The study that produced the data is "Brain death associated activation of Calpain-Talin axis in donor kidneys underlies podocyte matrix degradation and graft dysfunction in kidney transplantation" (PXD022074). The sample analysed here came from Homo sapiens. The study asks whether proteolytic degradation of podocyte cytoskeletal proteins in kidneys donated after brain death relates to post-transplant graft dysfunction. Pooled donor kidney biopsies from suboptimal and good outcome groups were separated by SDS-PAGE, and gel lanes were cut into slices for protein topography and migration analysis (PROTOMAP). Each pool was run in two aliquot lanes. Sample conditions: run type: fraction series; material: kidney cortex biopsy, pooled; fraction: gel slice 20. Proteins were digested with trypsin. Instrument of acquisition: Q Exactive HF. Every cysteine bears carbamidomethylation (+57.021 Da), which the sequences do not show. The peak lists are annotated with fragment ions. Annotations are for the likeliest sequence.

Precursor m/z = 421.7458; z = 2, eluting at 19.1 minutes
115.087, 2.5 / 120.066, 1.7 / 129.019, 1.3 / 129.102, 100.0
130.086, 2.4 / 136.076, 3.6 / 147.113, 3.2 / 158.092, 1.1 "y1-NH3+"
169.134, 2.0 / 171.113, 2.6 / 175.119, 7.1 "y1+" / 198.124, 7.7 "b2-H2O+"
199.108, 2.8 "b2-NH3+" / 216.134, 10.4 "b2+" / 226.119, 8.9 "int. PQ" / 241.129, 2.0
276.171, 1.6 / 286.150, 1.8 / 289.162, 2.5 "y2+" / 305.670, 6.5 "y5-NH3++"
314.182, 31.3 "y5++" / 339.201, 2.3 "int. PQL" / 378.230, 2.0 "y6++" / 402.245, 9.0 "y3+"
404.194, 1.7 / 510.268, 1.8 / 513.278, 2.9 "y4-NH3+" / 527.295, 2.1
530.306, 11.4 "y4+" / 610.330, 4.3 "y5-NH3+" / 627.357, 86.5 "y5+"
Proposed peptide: SKPQLNR (0.99)
Elemental formula: C35H63N13O11
Calculated monoisotopic mass: 841.4770 Da
Precursor mass error: +0.1 ppm
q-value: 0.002
Protein: Large ribosomal subunit protein mL66 (MRPS18A, Q9NVS2)
Order not shown by the fragments: none